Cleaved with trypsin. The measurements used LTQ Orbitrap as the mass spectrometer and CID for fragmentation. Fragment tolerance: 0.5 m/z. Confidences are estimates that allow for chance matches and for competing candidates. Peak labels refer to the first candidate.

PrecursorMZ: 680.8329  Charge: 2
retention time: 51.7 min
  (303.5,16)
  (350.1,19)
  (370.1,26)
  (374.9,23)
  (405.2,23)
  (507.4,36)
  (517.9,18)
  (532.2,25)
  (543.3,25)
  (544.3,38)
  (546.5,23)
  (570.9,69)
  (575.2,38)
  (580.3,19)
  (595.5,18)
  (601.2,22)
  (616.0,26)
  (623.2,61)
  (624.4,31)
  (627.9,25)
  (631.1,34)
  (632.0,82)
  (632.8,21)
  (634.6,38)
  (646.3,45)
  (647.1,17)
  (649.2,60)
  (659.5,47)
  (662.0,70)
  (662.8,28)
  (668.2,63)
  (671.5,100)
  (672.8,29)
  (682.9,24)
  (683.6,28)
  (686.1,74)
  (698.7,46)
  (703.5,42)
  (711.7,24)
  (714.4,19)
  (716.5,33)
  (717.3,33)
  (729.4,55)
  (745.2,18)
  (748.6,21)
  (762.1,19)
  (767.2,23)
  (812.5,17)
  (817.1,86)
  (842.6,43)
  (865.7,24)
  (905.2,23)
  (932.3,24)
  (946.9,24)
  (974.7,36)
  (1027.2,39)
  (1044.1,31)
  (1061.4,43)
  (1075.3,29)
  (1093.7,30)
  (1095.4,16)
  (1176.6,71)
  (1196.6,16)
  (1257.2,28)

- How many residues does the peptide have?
  13 amino acid residues.

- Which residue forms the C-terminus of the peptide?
  The residue is lysine (K).

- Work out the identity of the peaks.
  703.5 y7, 1176.6 y11, 544.3 b5, 729.4 b7 +NA, 1196.6 b12-H2O, 671.5 precursor-H2O++

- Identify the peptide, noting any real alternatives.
  LADDENASDLGLK 0.99